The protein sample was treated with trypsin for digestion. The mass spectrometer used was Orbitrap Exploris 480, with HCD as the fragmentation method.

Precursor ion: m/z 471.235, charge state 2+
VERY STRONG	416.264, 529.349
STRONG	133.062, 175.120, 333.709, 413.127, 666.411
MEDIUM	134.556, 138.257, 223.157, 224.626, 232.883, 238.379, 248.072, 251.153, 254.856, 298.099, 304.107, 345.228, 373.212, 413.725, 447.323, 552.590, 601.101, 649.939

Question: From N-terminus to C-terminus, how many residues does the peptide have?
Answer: Residue count: 8.

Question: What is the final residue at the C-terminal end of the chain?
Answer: The residue is arginine (R).

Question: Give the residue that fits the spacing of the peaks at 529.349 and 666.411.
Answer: Observed difference: 137.062. Matching residue: histidine (H). Residue mass: 137.059.

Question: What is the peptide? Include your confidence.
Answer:
  DC(cam)HLAAVR: secure, 99%

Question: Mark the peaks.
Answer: y1+ 175.120, internal HL-CO 223.157, a2+ 248.072, internal HL 251.153, internal C(cam)H 298.099, y6++ 333.709, y3+ 345.228, b3+ 413.127, y7++ 413.725, y4+ 416.264, y5+ 529.349, y6+ 666.411

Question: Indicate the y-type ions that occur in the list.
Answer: y1, y3, y4, y5, y6 and y7.

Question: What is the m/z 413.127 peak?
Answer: m/z 413.127: b3+, the first 3 residues (DCH), charge 1+.

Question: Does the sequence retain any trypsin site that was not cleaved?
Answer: The peptide contains none.